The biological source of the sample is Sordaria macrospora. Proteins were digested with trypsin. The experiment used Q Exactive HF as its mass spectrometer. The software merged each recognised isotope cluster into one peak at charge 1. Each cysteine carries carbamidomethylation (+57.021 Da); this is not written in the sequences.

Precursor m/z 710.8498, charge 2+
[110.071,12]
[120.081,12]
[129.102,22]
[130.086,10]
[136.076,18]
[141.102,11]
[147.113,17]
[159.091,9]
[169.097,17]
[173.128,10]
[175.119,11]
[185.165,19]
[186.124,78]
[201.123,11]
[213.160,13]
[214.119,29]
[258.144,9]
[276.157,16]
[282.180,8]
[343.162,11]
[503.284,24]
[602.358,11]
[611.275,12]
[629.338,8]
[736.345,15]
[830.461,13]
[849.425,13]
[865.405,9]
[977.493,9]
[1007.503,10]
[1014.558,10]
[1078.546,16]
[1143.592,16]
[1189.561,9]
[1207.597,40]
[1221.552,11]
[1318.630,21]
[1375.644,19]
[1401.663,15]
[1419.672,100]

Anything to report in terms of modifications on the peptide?
Yes. Present: oxidation on M5.

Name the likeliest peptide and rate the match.
NVETM(ox)DLVNIEK
Estimated confidence: very strong
Lower-ranked matches: none in contention

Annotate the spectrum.
129.102 -> y_1-H2O; 130.086 -> y_1-NH3; 147.113 -> y_1; 185.165 -> LV-CO internal; 186.124 -> a_2; 213.160 -> LV internal; 214.119 -> b_2; 258.144 -> y_2-H2O; 276.157 -> y_2; 343.162 -> b_3; 503.284 -> y_4; 602.358 -> y_5; 830.461 -> y_7; 977.493 -> y_8; 1078.546 -> y_9; 1143.592 -> y_10-CH4SO; 1189.561 -> y_10-H2O; 1207.597 -> y_10

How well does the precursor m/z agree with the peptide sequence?
The m/z calculates to 710.8530, so the error is -4.6 ppm.

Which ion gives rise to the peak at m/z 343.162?
The ion b_3 accounts for m/z 343.162: the first 3 residues (NVE), charge 1+.

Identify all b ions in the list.
b2 and b3.